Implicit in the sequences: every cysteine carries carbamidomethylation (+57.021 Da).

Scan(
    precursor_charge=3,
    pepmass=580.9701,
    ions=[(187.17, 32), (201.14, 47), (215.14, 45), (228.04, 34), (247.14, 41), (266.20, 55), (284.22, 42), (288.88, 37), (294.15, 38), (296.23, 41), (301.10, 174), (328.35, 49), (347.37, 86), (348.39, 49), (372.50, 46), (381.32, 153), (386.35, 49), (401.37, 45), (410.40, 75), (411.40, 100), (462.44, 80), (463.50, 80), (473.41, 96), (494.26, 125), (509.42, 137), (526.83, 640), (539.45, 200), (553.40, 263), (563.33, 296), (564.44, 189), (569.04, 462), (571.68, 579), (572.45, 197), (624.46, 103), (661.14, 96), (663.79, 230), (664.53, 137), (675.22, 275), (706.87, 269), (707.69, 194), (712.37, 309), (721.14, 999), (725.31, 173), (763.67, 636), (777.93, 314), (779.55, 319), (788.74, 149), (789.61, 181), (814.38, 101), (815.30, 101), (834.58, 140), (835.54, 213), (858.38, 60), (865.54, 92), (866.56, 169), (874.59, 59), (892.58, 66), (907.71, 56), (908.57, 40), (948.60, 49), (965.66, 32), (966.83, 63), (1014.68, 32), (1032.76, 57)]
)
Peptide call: YHEQYLKDAVLSFK
Confidence: 99%
Other candidates: none close
Modifications: none | Molecular formula: C82H121N19O23 | Calculated mass: 1739.8883 Da | Precursor error: +0.1 ppm | Bond coverage: 8 of 13 | Source protein: 5-methyltetrahydropteroyltriglutamate--homocysteine methyltransferase (metE, A6QE38) | Residues: 602-615 | Taxon: Staphylococcus aureus | Neutral mass: 1739.888 Da | Specificity: one end was not made by the enzyme
Assignments: 721.14 (y12^2); 526.83 (y13^3); 779.55 (y7); 539.45 (b8^2); 301.10 (b2); 381.32 (y3); 834.58 (b6); 664.53 (y6); 494.26 (y4); 624.46 (b10^2); 907.71 (y8); 908.57 (y8 iso1); 294.15 (y2)

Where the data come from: Organism(s): Staphylococcus aureus subsp. aureus str. Newman. Recorded for this sample: strain: Newman; material: cells; medium: chemically defined medium without methionine; treatment: methionine addition after methionine deprivation; dose: 10 mM methionine. Digestion enzyme: trypsin. Fragment masses are of low resolution, good to about 0.5 m/z.